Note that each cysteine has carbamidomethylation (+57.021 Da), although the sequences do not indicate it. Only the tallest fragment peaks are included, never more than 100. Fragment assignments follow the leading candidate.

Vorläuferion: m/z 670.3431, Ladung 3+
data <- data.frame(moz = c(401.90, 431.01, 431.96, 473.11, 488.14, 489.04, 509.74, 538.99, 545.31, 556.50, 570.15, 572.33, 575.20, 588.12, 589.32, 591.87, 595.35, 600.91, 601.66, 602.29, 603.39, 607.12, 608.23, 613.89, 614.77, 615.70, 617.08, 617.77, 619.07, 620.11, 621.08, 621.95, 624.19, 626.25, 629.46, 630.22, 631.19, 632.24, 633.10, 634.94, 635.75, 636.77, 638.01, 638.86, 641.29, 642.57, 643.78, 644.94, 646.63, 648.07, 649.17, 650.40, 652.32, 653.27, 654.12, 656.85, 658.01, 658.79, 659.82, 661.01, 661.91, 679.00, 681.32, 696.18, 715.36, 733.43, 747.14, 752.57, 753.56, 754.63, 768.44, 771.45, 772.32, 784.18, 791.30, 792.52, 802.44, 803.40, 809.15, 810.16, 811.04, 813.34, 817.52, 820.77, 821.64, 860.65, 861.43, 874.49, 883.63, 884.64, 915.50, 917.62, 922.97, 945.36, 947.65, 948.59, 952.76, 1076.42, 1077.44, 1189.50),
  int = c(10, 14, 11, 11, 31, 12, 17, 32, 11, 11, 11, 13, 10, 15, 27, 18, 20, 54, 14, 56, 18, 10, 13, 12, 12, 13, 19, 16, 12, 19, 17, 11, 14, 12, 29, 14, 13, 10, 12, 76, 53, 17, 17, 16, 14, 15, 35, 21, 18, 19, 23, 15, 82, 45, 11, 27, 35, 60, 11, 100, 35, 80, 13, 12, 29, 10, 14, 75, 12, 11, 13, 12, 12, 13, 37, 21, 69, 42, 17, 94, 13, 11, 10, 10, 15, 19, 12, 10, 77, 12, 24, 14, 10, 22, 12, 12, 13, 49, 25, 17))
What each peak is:
602.29 → y5
715.36 → y6 +I
802.44 → y7 +S
915.50 → y8 +I
600.91 → y11++ +PGM
679.00 → y12++ +R
752.57 → y13++ +F
810.16 → y14++ +D
883.63 → y15++ +F
791.30 → b6-H2O
488.14 → y4 or b4-H2O
603.39 → y5 iso1
803.40 → y7 iso1
Top hit: ENFDFRPGMISINLDLK, probability 99%
Molecular formula: C90H141N23O27S; Calculated monoisotopic mass: 2008.0088 Da; Share of listed intensity explained: 29%; Backbone bonds with an ion: 9 of 16; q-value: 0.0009; Neutral mass: 2008.007 Da; Order not fixed by the main ion series: E1-N2, P7-M9, N13-K17

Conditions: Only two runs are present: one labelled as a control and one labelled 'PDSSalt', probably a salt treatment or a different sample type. The protein sample was treated with trypsin for digestion. The fragmentation method was CID. Fragment m/z values are accurate only to about 0.5.